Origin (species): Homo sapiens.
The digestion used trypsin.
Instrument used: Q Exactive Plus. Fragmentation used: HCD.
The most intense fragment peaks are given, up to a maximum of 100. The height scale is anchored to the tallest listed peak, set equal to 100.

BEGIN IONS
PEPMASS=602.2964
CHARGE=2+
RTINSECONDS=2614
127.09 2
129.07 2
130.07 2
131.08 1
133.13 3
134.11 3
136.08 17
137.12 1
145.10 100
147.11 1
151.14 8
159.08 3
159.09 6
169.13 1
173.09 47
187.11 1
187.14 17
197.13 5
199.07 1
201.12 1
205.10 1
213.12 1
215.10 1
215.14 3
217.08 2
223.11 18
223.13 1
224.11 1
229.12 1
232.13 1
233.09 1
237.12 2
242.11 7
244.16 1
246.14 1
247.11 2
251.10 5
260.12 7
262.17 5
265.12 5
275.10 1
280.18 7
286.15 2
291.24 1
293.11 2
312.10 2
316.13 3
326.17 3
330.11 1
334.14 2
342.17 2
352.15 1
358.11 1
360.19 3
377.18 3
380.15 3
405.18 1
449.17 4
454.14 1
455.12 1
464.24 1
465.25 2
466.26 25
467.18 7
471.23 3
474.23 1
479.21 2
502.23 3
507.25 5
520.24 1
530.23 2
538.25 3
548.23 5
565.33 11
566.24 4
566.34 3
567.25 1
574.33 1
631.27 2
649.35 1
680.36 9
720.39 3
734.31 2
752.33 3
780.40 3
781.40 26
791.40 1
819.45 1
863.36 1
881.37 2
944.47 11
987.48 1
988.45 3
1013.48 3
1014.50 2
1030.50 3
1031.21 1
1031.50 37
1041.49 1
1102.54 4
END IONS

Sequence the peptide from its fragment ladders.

Neutral precursor mass: 1202.578 Da, from m/z 602.2964 at charge 2+.

From a start of water plus a proton (19.018), the y ions read from the C-terminal end:
y1 151.14: +132.12 = K(+4.03)
y2 280.18: +129.04 = E
y3 466.26: +186.08 = W
y4 565.33: +99.07 = V
y5 680.36: +115.03 = D
y6 781.40: +101.04 = T
y7 944.47: +163.07 = Y
y8 1031.50: +87.03 = S
y9 1102.54: +71.04 = A
Taking the last y ion from MH+ leaves 101.05 = T

b series, N-terminal end first, starting from the mass of a proton (1.007):
b2 173.09: +172.08 = a gap that could be A + T
b3 260.12: +87.03 = S

The matching peptide is TASYTDVWEK(+4.03); 1202.576 Da is its calculated mass.

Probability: 0.99
Assignments: 145.10 a2+, 173.09 b2+, 1031.50 y8+, 781.40 y6+, 466.26 y3+, 223.11 internal SY-CO, 136.08 Imm-Y, 944.47 y7+, 565.33 y4+, 680.36 y5+, 151.14 y1+, 242.11 b3-H2O+, 260.12 b3+, 280.18 y2+, 467.18 internal SYTD, 159.09 Imm-W, 507.25 y8-H2O++, 251.10 internal SY, 262.17 y2-H2O+, 265.12 internal YT, 1102.54 y9+, 316.13 internal WE, 133.13 y1-H2O+, 1013.48 y8-H2O+, 134.11 y1-NH3+, 380.15 internal YTD, 159.08 internal AS, 502.23 internal TDVW, 334.14 internal SYT-H2O, 286.15 internal VW, 479.21 internal YTDV, 237.12 internal YT-CO, 247.11 internal YT-H2O, 530.23 internal DVWE, 217.08 internal TD, 233.09 internal SY-H2O, 187.11 internal DV-CO, 405.18 b4-H2O+, 199.07 internal TD-H2O, 131.08 internal AS-CO, 215.10 internal DV, 352.15 internal SYT, 232.13 a3+